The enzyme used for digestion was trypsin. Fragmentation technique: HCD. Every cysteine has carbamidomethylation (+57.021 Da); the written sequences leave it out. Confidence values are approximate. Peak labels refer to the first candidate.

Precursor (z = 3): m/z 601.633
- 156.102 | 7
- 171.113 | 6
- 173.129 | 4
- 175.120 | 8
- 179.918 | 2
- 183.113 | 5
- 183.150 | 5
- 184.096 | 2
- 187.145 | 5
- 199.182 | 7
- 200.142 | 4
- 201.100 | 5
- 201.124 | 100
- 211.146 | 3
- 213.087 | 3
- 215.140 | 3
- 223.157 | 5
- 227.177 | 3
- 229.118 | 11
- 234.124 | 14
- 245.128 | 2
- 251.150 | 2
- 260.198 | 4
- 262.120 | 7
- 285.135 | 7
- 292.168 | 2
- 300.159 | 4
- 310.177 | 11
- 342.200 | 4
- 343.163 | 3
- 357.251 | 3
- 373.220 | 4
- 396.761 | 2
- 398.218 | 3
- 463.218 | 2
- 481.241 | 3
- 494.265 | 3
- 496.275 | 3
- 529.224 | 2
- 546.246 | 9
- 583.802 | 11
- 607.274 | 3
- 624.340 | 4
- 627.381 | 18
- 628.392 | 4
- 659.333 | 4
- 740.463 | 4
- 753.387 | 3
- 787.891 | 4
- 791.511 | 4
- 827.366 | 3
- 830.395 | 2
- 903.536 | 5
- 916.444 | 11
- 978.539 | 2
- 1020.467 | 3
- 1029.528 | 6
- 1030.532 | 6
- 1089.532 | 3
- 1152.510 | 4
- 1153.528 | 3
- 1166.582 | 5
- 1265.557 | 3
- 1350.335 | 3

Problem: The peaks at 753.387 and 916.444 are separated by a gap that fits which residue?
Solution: Gap 163.057: tyrosine (Y), residue mass 163.063.

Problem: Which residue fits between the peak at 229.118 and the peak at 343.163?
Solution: Taking the difference yields 114.045, in agreement with asparagine (N), residue mass 114.043.

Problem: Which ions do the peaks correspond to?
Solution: 310.177: y2; 624.340: y5; 753.387: y6; 916.444: y7; 1029.528: y8; 1166.582: y9; 583.802: y9++; 787.891: y12++; 229.118: b2; 343.163: b3; 292.168: y2-H2O; 201.124: a2; 223.157: int(HI-CO); 234.124: int(NF-CO); 251.150: int(HI); 262.120: int(NF); 285.135: int(FH); 398.218: int(FHI); 546.246: int(NFFH); 1030.532: y8 isotope

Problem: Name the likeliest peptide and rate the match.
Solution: {"DINFFHIYESNIYK": "almost certain"}

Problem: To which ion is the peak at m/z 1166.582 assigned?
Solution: Ion: y9. m/z: 1166.582. Corresponds to the last 9 residues (HIYESNIYK), charge 1+.

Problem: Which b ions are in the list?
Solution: b2 and b3.